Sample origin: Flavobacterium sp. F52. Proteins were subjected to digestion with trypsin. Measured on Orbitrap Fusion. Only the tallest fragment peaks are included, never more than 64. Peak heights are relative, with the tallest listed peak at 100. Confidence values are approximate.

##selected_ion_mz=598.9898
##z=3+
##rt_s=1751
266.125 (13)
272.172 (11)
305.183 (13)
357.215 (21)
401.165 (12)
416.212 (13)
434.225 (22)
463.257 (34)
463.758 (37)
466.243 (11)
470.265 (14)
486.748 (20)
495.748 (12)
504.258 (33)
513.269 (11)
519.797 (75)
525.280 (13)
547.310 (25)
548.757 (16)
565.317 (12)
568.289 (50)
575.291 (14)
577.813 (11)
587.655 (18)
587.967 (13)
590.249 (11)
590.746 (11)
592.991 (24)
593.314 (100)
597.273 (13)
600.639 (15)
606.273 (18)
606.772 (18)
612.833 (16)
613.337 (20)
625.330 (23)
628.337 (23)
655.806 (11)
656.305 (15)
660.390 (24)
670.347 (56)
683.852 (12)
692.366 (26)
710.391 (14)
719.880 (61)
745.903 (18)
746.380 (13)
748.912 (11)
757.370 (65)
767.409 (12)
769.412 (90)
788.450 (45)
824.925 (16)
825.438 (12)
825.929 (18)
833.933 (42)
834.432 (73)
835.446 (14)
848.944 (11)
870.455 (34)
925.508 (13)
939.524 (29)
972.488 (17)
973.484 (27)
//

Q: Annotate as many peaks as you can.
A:
266.125,int. HQ
305.183,y3+
357.215,b3+
401.165,int. VDAD
416.212,y4-H2O+
434.225,y4+
463.257,y8++
463.758,y8++ M+1
495.748,b9-NH3++
504.258,b9++
519.797,y9++
547.310,y5+
568.289,b10++
592.991,prec-H2O+++
593.314,prec-NH3+++
612.833,y11++
613.337,y11++ M+1
660.390,y6+
670.347,y12++
719.880,y13++
745.903,b13++
757.370,b7+
769.412,y14++
788.450,y7+
824.925,b15++
833.933,y15++
834.432,y15++ M+1
870.455,b8+
925.508,y8+

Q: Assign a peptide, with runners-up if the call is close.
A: KEVVDADIHQIIEASK - 99%

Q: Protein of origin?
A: 2-isopropylmalate synthase (SAMN02927916_2037, A0ABY0LNF0, Flavobacterium anhuiense), residues 368 to 383; it is shared, with other genes numbering 1.

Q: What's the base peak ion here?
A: The peak at m/z 593.314 is prec-NH3+++: the whole peptide after loss of ammonia.

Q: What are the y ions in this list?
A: y3, y4, y5, y6, y7, y8, y9, y11, y12, y13, y14 and y15.

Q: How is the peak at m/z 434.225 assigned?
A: You are looking at y4+ at m/z 434.225, which corresponds to the last 4 residues (EASK), charge 1+.